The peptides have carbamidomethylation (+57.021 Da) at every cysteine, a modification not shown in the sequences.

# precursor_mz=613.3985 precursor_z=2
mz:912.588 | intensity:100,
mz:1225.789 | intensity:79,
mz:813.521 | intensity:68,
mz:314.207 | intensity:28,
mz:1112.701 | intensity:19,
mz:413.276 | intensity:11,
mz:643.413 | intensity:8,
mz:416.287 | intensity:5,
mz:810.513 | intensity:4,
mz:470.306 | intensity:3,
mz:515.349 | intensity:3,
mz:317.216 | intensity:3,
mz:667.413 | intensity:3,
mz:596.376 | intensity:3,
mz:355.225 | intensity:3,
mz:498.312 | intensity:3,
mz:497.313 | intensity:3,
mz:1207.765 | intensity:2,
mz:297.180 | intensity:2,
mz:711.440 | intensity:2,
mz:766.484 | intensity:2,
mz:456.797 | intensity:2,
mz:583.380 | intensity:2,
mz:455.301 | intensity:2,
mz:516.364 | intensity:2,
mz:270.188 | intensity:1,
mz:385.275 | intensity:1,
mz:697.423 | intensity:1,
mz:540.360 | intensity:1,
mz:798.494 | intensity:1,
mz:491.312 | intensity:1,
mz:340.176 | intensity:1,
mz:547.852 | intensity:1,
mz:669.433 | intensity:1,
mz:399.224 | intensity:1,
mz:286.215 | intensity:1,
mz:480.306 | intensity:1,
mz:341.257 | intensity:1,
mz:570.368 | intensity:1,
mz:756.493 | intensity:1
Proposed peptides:
* LK(+72.02)VGLQVVAVK [0.90]
Modified residues: lactylation on K2 | Chemical formula: C57H104N14O15 | Calculated mass: 1224.7806 Da | Intensity explained: 90% | Cleavages seen: 8 of 10 | Neutral mass: 1224.782 Da | Stretches of unproven order: A9-K11
Fragment ions:
mz:912.588 | intensity:100 | ann:y9,
mz:1225.789 | intensity:79 | ann:p,
mz:813.521 | intensity:68 | ann:y8,
mz:314.207 | intensity:28 | ann:b2,
mz:1112.701 | intensity:19 | ann:y10,
mz:413.276 | intensity:11 | ann:b3,
mz:643.413 | intensity:8 | ann:y6,
mz:416.287 | intensity:5 | ann:y4,
mz:810.513 | intensity:4 | ann:b7,
mz:470.306 | intensity:3 | ann:none,
mz:515.349 | intensity:3 | ann:y5,
mz:317.216 | intensity:3 | ann:y3,
mz:667.413 | intensity:3 | ann:none,
mz:596.376 | intensity:3 | ann:none,
mz:355.225 | intensity:3 | ann:none,
mz:498.312 | intensity:3 | ann:none,
mz:497.313 | intensity:3 | ann:none,
mz:1207.765 | intensity:2 | ann:none,
mz:297.180 | intensity:2 | ann:b2-NH3,
mz:711.440 | intensity:2 | ann:b6,
mz:766.484 | intensity:2 | ann:none,
mz:456.797 | intensity:2 | ann:y9++,
mz:583.380 | intensity:2 | ann:b5,
mz:455.301 | intensity:2 | ann:none,
mz:516.364 | intensity:2 | ann:none,
mz:270.188 | intensity:1 | ann:none,
mz:385.275 | intensity:1 | ann:a3,
mz:697.423 | intensity:1 | ann:none,
mz:540.360 | intensity:1 | ann:none,
mz:798.494 | intensity:1 | ann:none,
mz:491.312 | intensity:1 | ann:none,
mz:340.176 | intensity:1 | ann:none,
mz:547.852 | intensity:1 | ann:none,
mz:669.433 | intensity:1 | ann:none,
mz:399.224 | intensity:1 | ann:none,
mz:286.215 | intensity:1 | ann:a2,
mz:480.306 | intensity:1 | ann:none,
mz:341.257 | intensity:1 | ann:none,
mz:570.368 | intensity:1 | ann:none,
mz:756.493 | intensity:1 | ann:y7

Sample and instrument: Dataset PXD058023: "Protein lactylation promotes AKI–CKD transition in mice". Organism(s): Mus musculus. Conditions of this sample: material: kidney. Proteolytic enzyme: trypsin. Data acquired on timsTOF Pro. Note that fragments of known charge are reported as if singly charged.